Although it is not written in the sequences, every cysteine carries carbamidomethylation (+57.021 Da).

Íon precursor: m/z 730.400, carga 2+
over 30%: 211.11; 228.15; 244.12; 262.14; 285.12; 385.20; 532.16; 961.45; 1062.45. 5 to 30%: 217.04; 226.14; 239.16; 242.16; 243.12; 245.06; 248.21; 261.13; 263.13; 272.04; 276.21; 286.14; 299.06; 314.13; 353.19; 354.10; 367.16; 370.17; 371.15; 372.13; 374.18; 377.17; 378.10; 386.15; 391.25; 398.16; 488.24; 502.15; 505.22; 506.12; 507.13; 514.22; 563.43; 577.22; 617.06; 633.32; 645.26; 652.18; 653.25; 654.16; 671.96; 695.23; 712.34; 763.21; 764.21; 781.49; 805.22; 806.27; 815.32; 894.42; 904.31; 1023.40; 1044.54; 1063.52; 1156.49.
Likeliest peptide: VQGITGSTALFHTK, probability 0.99
Calculated mass: 1458.7831 Da
Backbone bonds with an ion: 9 of 13
Protein: Succinate--CoA ligase [ADP-forming] subunit alpha (sucD, P80865)
Taxon: Bacillus subtilis
Measured neutral mass: 1458.785 Da
Order not fixed by the main ion series: V1-Q2, S7-A9, T13-K14
Identified fragments: 211.11 = b2-NH3, 228.15 = b2, 248.21 = y2, 285.12 = b3, 367.16 = y3-H2O, 370.17 = a4, 385.20 = y3, 386.15 = y3 13C, 398.16 = b4, 514.22 = y4-H2O, 532.16 = y4, 617.06 = y12²⁺, 645.26 = y5, 815.32 = b9, 904.31 = y8, 961.45 = y9, 1044.54 = y10-H2O, 1062.45 = y10, 1063.52 = y10 13C

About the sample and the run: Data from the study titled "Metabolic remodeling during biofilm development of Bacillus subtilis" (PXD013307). Origin (species): Bacillus subtilis subsp. subtilis NCIB 3610 = ATCC 6051 = DSM 10. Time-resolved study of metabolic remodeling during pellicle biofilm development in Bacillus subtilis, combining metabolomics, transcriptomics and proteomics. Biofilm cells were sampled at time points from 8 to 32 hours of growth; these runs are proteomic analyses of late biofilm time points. Sample details: strain: NCIB 3610; material: pellicle biofilm cells; time: 28 h. Protease for the digest: trypsin. The fragments were produced by HCD. MS2 resolution: low (0.5 m/z tolerance).